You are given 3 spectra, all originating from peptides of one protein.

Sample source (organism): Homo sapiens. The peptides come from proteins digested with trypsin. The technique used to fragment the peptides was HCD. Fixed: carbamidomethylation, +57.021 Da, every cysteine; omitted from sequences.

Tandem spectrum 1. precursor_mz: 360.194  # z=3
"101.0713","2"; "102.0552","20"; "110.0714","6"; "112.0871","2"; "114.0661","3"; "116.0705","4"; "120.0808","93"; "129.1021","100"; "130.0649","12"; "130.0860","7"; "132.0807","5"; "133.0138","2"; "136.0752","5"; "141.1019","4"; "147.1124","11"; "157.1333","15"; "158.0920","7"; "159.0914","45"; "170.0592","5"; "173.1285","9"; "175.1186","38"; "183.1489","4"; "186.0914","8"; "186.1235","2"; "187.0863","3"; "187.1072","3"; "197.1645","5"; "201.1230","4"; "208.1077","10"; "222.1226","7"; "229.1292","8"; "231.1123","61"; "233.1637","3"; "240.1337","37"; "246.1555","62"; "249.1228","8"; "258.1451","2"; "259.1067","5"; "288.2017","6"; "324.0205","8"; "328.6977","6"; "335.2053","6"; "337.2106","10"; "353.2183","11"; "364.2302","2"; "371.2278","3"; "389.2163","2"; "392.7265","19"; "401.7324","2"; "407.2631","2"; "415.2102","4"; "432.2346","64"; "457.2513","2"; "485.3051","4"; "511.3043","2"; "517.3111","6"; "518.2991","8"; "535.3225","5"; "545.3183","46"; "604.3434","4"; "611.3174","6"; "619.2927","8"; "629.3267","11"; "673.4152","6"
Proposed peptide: EFEKLWAR - firm, 99%
Labelled peaks:
mz,ion
102.0552,a1
112.0871,immonium R-NH3
120.0808,immonium F
158.0920,y1-NH3
159.0914,immonium W
175.1186,y1
208.1077,y3-NH3(2+)
229.1292,y2-NH3
240.1337,EK-H2O internal
246.1555,y2
249.1228,a2
258.1451,EK internal
259.1067,b2-H2O
328.6977,y5-NH3(2+)
337.2106,y5(2+)
353.2183,EKL-H2O internal
371.2278,EKL internal
392.7265,y6-H2O(2+)
401.7324,y6(2+)
415.2102,y3-NH3
432.2346,y3
518.2991,FEKL internal
545.3183,y4
629.3267,b5-H2O
673.4152,y5

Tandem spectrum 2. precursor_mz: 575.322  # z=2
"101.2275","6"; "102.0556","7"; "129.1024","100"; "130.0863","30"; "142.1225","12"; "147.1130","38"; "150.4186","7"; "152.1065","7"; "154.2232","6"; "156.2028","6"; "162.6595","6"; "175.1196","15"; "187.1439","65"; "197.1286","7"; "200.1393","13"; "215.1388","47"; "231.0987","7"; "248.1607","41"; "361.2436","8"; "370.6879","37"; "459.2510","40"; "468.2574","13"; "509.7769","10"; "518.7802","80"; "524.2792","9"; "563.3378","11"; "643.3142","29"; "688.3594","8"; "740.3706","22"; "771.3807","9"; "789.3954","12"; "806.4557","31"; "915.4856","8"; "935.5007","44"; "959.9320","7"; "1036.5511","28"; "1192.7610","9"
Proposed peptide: LTEDKTTLTK - firm, 99%
Labelled peaks:
mz,ion
102.0556,immonium E
129.1024,y1-H2O
130.0863,y1-NH3
147.1130,y1
187.1439,a2
197.1286,b2-H2O
215.1388,b2
231.0987,TE internal
248.1607,y2
361.2436,y3
459.2510,y8-H2O(2+)
468.2574,y8(2+)
509.7769,y9-H2O(2+)
518.7802,y9(2+)
563.3378,y5
688.3594,b6
771.3807,b7-H2O
789.3954,b7
806.4557,y7
935.5007,y8
1036.5511,y9

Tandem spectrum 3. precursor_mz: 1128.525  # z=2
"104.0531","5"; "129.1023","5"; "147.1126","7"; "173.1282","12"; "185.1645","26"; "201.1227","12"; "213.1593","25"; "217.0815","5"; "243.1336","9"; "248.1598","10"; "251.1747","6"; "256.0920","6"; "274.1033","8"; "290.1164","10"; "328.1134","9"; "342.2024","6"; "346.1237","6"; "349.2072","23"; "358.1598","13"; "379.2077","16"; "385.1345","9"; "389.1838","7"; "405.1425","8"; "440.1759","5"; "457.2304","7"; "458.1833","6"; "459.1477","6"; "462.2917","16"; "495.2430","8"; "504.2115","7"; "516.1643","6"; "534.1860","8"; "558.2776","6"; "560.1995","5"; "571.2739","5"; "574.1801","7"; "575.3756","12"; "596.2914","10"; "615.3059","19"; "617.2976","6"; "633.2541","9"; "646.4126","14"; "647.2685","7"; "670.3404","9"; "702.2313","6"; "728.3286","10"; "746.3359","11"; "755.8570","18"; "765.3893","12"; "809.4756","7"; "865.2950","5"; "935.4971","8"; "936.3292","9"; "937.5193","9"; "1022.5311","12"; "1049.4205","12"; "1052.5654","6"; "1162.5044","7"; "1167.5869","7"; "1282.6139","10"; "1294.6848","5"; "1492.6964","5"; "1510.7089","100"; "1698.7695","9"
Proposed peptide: VLEDTGMPMDDDQYALLTTK - firm, 99%
Labelled peaks:
mz,ion
104.0531,immonium M
129.1023,y1-H2O
147.1126,y1
185.1645,a2
213.1593,b2
217.0815,DT internal
243.1336,LE internal
248.1598,y2
256.0920,DTG-H2O internal
274.1033,DTG internal
290.1164,TGM internal
328.1134,EDT-H2O internal
342.2024,b3
346.1237,EDT internal
349.2072,y3
358.1598,LED internal
405.1425,DTGM internal
457.2304,b4
462.2917,y4
558.2776,b5
574.1801,PMDDD internal
575.3756,y5
646.4126,y6
728.3286,b7-H2O
746.3359,b7
755.8570,y13(2+)
809.4756,y7
1052.5654,y9
1167.5869,y10
1282.6139,y11
1492.6964,y13-H2O
1510.7089,y13
1698.7695,y15

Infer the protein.
EF-hand calcium-binding domain-containing protein 6 (EFCAB6, Q5THR3).